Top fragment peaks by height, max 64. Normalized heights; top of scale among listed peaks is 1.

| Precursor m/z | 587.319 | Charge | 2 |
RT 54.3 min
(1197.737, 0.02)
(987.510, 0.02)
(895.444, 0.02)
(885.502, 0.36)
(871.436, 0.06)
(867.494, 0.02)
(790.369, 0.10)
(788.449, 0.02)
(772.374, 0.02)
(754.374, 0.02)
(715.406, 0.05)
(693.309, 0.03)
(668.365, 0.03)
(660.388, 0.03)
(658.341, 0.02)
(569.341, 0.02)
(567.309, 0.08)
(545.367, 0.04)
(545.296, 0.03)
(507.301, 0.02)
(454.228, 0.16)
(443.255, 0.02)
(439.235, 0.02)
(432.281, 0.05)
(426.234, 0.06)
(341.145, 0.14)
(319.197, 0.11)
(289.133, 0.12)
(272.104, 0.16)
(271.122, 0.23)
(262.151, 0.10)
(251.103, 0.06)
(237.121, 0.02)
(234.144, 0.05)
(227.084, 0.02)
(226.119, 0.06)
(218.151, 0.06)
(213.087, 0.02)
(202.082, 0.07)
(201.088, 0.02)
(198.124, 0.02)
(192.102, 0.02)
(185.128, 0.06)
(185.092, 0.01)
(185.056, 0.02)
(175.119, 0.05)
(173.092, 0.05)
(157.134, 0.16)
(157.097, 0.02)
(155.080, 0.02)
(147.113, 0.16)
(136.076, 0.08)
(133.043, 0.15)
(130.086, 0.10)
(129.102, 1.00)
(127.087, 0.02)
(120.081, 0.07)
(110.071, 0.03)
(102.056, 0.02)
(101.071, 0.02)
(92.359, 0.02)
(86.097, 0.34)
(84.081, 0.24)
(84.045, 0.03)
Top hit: C(cam)KPQDIITAK
How sure: near certain, 99%
Modified residues: carbamidomethylation on C1; Molecular formula: C50H88N14O16S; Calculated mass: 1172.6223 Da; Matched intensity: 70%; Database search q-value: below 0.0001; Precursor neutral mass: 1172.623 Da; Stretches of unproven order: none
Marked peaks:
* 129.102 = y1-H2O
* 885.502 = y8
* 86.097 = imm(L/I)
* 84.081 = imm(K-NH3)
* 271.122 = b2-H2O
* 272.104 = b2-NH3
* 147.113 = y1
* 454.228 = internal-PQDI
* 133.043 = a1
* 341.145 = internal-PQD
* 289.133 = b2
* 319.197 = y3
* 130.086 = y1-NH3
* 567.309 = internal-PQDII
* 218.151 = y2
* 432.281 = y4
* 545.367 = y5
* 668.365 = internal-PQDIIT
* 84.045 = imm(Q-NH3)
* 660.388 = y6
* 788.449 = y7
* 443.255 = y8²⁺
* 867.494 = y8-H2O
* 101.071 = imm(Q)
* 507.301 = y9²⁺

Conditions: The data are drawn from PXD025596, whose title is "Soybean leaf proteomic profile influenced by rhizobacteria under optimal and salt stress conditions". In terms of species, the sample is from Glycine max. Recorded for this sample: material: leaf; setting: growth chamber, vermiculite; time: 28 days after planting. The proteins were cleaved with trypsin. The peptides were measured on Q Exactive HF.